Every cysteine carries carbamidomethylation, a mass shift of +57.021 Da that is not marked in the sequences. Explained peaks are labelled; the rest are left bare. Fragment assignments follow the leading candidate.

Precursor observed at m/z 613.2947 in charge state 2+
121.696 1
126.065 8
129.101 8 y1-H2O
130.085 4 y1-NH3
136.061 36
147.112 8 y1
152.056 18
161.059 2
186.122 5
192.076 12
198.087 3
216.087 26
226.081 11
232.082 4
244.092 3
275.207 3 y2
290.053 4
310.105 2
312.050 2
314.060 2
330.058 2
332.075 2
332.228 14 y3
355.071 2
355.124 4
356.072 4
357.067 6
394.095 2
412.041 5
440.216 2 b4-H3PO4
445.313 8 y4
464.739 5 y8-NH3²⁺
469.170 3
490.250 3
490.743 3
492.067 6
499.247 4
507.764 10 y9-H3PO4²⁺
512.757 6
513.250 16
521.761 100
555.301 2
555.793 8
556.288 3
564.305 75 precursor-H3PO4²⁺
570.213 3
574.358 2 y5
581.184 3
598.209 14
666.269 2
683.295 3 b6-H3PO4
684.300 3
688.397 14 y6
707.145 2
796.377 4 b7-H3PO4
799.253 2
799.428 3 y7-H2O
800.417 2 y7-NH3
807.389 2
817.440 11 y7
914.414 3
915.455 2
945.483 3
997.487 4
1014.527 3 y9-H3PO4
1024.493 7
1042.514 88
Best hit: IS(+79.97)QENEIGKK
Confidence: 99%
Lower-ranked matches: none close
Calculated mass: 1224.5751 Da; Share of listed intensity explained: 28%; Bonds covered: 7 of 9; Protein: Nibrin (NBN, O60934); Precursor neutral mass: 1224.575 Da

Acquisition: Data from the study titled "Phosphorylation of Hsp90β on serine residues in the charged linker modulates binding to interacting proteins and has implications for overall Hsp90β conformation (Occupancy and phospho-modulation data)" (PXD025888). Organism of origin: Homo sapiens. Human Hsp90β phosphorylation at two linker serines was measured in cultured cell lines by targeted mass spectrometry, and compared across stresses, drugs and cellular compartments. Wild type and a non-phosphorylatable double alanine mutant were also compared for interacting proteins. Acquisition instrument: Orbitrap Fusion.